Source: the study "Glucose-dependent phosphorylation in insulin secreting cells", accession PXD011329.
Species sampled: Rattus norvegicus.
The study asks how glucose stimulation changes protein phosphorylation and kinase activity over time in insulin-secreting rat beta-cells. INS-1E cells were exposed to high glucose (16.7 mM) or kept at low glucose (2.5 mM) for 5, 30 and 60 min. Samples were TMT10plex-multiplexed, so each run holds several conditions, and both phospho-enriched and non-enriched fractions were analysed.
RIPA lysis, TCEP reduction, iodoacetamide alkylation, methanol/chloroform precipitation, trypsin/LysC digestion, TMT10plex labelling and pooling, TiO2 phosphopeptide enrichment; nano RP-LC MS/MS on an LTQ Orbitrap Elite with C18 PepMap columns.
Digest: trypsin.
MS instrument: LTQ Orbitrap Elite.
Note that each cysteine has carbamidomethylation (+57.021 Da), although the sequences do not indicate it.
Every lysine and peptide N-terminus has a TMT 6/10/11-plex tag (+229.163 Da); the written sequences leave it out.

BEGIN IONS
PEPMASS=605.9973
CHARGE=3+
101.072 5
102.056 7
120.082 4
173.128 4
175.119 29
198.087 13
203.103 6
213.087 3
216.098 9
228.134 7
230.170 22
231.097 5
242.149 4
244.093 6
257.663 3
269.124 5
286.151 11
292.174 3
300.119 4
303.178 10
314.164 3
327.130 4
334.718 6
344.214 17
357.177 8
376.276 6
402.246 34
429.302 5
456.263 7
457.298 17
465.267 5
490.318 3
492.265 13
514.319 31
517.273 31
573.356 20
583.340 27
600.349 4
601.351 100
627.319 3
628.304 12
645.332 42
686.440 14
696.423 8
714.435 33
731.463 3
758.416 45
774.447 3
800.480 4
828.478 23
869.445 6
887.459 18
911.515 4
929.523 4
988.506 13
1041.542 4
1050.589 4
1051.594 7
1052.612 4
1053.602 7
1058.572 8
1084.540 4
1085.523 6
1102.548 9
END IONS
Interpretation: NLGSINTELQDVQR
Assignment confidence: 99%
Modified residues: only the fixed ones; Elemental formula: C73[13C]4H131N22[15N]O27; Theoretical neutral mass: 1814.9689 Da; Intensity explained: 87%; Cleavages seen: 13 of 13; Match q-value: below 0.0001; Protein: Vesicle-trafficking protein SEC22b (Sec22b, Q4KM74); Residues: 134-147; Precursor neutral mass: 1814.970 Da; Order not fixed by the main ion series: none
Peak labels:
  101.07 imm Q
  102.06 imm E
  175.12 y1
  198.09 internal NT-H2O
  203.10 internal TE-CO
  213.09 internal TE-H2O
  216.10 internal NT
  228.13 internal IN
  230.17 intact tag
  231.10 internal TE
  242.15 internal LQ
  244.09 internal QD
  286.15 y2-NH3
  303.18 y2
  314.16 y5-H2O²⁺
  344.21 b1
  357.18 internal LQD
  402.25 y3
  429.30 a2
  457.30 b2
  514.32 b3
  517.27 y4
  573.36 a4
  583.34 b4-H2O
  601.35 b4
  627.32 y5-H2O
  628.30 y5-NH3
  645.33 y5
  686.44 a5
  696.42 b5-H2O
  714.44 b5
  758.42 y6
  800.48 a6
  828.48 b6
  869.45 y7-H2O
  887.46 y7
  911.52 b7-H2O
  929.52 b7
  988.51 y8
  1041.54 b8-NH3
  1058.57 b8
  1084.54 y9-H2O
  1085.52 y9-NH3
  1102.55 y9